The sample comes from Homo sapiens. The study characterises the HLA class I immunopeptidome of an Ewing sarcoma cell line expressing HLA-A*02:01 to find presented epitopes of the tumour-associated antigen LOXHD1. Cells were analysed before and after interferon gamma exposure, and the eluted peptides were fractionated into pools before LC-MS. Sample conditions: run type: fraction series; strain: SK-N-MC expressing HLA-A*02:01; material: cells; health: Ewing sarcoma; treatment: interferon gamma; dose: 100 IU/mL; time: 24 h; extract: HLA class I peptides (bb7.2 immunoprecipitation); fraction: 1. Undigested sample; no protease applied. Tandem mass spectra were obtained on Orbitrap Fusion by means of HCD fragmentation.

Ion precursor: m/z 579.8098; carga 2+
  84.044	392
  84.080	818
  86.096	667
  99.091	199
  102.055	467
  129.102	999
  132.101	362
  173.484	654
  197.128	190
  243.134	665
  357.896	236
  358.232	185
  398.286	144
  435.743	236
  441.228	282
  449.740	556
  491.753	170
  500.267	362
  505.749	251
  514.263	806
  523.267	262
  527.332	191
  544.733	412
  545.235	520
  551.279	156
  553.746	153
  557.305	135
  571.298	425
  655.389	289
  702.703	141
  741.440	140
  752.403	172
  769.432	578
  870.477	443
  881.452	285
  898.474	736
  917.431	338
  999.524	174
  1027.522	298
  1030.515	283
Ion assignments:
- 132.101: y1 +L
- 917.431: y7
- 1030.515: y8 +I
- 398.286: b3 +KIR
- 527.332: b4 +E
- 655.389: b5 +Q
- 769.432: b6 +N
- 898.474: b7 +E
- 449.740: b7++
- 1027.522: b8 +E
- 514.263: b8++
- 243.134: y2-H2O
- 752.403: b6-NH3
- 881.452: b7-NH3
- 441.228: b7-NH3++
- 505.749: b8-NH3++
- 741.440: a6
- 870.477: a7
- 999.524: a8
- 571.298: p-NH3++
- 84.044: imm E-H2O
- 84.080: imm K-NH3
- 86.096: imm L/I
- 102.055: imm E
Top candidate: KIREQNEEL
Certainty: almost certain, 99%
Also possible: nothing close
Mods: none
Chemical formula: C48H83N15O18
Mass error: +0.9 ppm
Explained intensity: 66%
Source protein: RNA/RNP complex-1-interacting phosphatase (DUSP11, O75319)
Protein's organism: Homo sapiens
Observed mass: 1157.605 Da
Order not shown by the fragments: none